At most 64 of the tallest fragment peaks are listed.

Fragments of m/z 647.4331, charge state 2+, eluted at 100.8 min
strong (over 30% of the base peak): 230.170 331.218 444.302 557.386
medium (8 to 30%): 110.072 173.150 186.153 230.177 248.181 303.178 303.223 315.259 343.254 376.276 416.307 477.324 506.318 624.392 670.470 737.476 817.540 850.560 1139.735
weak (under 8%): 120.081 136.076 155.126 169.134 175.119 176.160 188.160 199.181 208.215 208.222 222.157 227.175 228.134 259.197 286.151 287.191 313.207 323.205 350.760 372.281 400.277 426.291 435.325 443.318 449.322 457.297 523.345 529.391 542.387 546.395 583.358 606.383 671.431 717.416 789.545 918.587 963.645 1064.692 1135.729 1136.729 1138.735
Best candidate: (tmt)-TIILFTK(tmt), probability 99%
Monoisotopic mass: 1292.8474 Da; Precursor error: +3.3 ppm; Bonds covered: 6 of 6
Explained peaks: 120.081: imm. F, 199.181: int II-CO, 227.175: int II, 230.170: whole tag, 303.223: a1+, 331.218: b1+, 376.276: y1+, 416.307: a2+, 426.291: b2-H2O+, 444.302: b2+, 477.324: y2+, 529.391: a3+, 557.386: b3+, 606.383: y3-H2O+, 624.392: y3+, 670.470: b4+, 737.476: y4+, 789.545: a5+, 817.540: b5+, 850.560: y5+, 918.587: b6+, 963.645: y6+

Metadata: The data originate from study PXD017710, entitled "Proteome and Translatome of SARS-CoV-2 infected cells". organism=Homo sapiens. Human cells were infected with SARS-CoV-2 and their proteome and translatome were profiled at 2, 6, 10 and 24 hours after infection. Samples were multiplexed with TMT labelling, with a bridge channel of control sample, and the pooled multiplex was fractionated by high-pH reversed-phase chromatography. The sample: run type: fraction series; material: cells; fraction: 8. The proteins had been digested by trypsin. Instrument = Q Exactive HF; fragmentation = HCD.